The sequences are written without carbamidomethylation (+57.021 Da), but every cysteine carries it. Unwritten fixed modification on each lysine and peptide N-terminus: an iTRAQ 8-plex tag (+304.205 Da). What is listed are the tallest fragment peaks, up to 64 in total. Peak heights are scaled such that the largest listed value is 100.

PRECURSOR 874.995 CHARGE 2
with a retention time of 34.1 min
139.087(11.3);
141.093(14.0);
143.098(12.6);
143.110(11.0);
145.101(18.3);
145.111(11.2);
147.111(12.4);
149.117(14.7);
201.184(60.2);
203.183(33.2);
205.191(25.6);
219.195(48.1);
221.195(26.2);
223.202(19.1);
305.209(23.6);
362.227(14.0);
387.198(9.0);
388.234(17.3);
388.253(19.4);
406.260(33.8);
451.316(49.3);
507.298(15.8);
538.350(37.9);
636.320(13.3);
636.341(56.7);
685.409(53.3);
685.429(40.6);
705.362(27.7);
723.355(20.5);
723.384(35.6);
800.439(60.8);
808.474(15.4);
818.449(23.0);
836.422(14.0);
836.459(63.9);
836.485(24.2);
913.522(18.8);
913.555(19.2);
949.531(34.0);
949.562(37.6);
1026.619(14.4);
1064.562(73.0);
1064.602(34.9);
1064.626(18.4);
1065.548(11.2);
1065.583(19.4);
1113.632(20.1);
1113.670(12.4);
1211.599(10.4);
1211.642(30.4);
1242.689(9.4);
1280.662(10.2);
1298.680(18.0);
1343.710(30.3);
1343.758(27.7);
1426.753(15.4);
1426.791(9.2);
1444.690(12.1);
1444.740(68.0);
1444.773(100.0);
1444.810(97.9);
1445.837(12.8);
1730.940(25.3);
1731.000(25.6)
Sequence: TTESLIDFSK
Estimated probability: 0.99
Molecular formula: C64[13C]14H129N17[15N]2O25
Matched intensity: 42%
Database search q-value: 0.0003
From protein: 3-hydroxyacyl-CoA dehydrogenase (HADH, A0ABI7YAW0)
Protein positions: 199-208
Protein's organism: Felis catus
Neutral mass: 1747.975 Da
Order not fixed by the main ion series: none
Labelled peaks:
m/z 305.209: whole tag
m/z 406.260: b1
m/z 451.316: y1
m/z 507.298: b2
m/z 538.350: y2
m/z 636.341: b3
m/z 685.409: y3
m/z 705.362: b4-H2O
m/z 723.384: b4
m/z 800.439: y4
m/z 808.474: a5
m/z 818.449: b5-H2O
m/z 836.459: b5
m/z 913.522: y5
m/z 949.562: b6
m/z 1026.619: y6
m/z 1064.562: b7
m/z 1113.632: y7
m/z 1211.642: b8
m/z 1242.689: y8
m/z 1280.662: b9-H2O
m/z 1298.680: b9
m/z 1343.758: y9

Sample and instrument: The sample derives from Felis catus. Experimental condition: time: 7 days post-infection. Protein cleavage by trypsin. The spectra were recorded on TripleTOF 5600.